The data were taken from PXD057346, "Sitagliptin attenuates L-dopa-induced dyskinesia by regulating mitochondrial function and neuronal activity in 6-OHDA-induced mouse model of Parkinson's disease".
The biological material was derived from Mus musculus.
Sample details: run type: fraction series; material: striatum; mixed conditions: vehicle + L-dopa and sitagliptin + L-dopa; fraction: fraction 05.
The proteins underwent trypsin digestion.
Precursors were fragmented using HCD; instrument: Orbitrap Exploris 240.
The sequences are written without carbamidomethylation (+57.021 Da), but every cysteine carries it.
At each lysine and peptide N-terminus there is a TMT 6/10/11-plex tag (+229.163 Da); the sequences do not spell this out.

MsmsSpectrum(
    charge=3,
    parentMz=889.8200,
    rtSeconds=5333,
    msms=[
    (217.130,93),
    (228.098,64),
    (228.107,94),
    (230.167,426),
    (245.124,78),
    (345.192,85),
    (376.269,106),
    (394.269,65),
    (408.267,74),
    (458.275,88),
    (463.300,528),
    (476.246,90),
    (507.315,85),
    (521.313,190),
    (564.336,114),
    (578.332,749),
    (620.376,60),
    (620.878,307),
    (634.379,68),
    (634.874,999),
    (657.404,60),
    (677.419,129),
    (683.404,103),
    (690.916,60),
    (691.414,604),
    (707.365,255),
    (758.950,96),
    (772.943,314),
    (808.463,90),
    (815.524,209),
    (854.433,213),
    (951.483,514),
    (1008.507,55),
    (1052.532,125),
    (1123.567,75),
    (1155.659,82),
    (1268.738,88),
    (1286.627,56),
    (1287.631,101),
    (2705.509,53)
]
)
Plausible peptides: {"DLKPENLLYATPFEDSK": "high, 99%"}
Molecular formula: C114[13C]12H198N23[15N]3O36; Precursor mass error: -14.8 ppm; Intensity explained: 70%; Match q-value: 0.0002; Protein: Calcium/calmodulin-dependent protein kinase type 1B (Pnck, Q9QYK9); Taxon: Mus musculus; Neutral mass: 2666.438 Da; Order taken from the database: P4-E5, E14-D15
Ions assigned:
PF-CO internal	217.130
whole tag	230.167
PF internal	245.124
b1	345.192
y1	376.269
b3++	408.267
b2	458.275
y2	463.300
y6++	476.246
b5++	521.313
b7++	634.874
b8++	691.414
y4	707.365
b9++	772.943
b10++	808.463
b3	815.524
y5	854.433
y6	951.483
y7	1052.532
y8	1123.567
b6	1155.659
b7	1268.738
y9	1286.627